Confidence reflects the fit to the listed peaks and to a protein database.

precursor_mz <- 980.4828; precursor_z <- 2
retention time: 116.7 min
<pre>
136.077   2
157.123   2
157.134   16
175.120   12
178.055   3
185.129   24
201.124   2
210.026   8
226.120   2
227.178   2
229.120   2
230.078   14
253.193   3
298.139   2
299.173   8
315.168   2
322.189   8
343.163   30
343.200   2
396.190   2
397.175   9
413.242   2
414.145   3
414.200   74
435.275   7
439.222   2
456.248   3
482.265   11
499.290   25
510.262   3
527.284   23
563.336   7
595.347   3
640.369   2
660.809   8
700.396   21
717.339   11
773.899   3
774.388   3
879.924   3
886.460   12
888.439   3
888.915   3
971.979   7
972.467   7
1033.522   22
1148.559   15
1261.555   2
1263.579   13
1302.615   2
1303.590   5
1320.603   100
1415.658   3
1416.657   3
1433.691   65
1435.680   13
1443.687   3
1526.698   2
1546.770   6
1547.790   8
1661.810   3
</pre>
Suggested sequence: ALNDIIGDDFGEHQIFR
Reliability: near certain
Modified residues: none; Precursor error: +1.2 ppm; Backbone bonds with an ion: 14 of 16; Neutral mass: 1958.951 Da; Residues whose order the peaks leave open: A1-L2, G11-E12
Annotation: y(1) 175.120 | y(2) 322.189 | y(3) 435.275 | y(4) 563.336 | y(5) 700.396 | y(7) 886.460 | y(8) 1033.522 | y(9) 1148.559 | y(10) 1263.579 | y(11) 1320.603 | y(11)(2+) 660.809 | y(12) 1433.691 | y(12)(2+) 717.339 | y(13) 1546.770 | y(13)(2+) 773.899 | y(14) 1661.810 | y(15)(2+) 888.439 | b(2) 185.129 | b(3) 299.173 | b(4) 414.200 | b(5) 527.284 | b(6) 640.369 | y(11)-H2O 1302.615 | y(11)-NH3 1303.590 | y(12)-H2O 1415.658 | y(12)-NH3 1416.657 | y(15)-NH3(2+) 879.924 | b(4)-H2O 396.190 | b(4)-NH3 397.175 | b(5)-NH3 510.262 | a(2) 157.134 | a(5) 499.290 | precursor-NH3(2+) 971.979 | int(DI-CO) 201.124 | int(II) 227.178 | int(DI) 229.120 | int(ND) 230.078 | int(LND) 343.163 | int(LNDI) 456.248

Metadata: enzyme=trypsin. MS instrument: Q Exactive.